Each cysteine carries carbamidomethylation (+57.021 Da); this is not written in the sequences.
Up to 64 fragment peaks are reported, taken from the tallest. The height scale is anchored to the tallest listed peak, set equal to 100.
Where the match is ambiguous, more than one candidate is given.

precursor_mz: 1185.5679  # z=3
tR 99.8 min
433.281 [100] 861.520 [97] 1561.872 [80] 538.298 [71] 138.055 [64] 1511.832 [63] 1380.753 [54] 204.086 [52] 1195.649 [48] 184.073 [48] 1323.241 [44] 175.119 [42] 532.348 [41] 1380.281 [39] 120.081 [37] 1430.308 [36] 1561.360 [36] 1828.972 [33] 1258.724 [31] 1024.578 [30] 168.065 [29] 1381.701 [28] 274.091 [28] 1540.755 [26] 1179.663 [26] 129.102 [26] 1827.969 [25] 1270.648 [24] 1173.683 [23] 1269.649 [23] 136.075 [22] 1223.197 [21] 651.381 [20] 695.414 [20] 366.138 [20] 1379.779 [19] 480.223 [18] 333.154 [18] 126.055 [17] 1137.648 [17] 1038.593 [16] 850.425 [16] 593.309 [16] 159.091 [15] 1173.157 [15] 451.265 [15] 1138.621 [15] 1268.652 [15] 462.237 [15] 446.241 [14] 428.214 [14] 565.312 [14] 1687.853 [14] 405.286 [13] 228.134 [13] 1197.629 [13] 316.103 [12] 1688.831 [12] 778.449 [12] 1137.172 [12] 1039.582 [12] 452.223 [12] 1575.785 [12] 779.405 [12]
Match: FGGAFIWALDLDDFNGQFCGQGNYPLISYLR (99%)
PTMs: only the fixed ones | Molecular formula: C166H232N40O46S | Share of listed intensity explained: 29% | Cleavages seen: 13 of 30 | Observed mass: 3553.682 Da | Order not fixed by the main ion series: F1-A4, W7-A8, L9-F18, C19-Q21, P25-L26, Y29-L30
Explained peaks:
- 861.520: y7
- 538.298: y4
- 1195.649: y10
- 175.119: y1
- 120.081: imm F
- 1024.578: y8
- 1540.755: y13
- 136.075: imm Y
- 651.381: y5
- 480.223: b5
- 333.154: b4
- 850.425: b8
- 593.309: b6
- 159.091: imm W
- 451.265: y3
- 1138.621: y9
- 565.312: a6

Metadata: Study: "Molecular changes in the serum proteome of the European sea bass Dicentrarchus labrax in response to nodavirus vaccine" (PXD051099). Organism(s): Dicentrarchus labrax. The sample: material: blood serum. The digesting enzyme was trypsin. Data were collected on Orbitrap Exploris 480.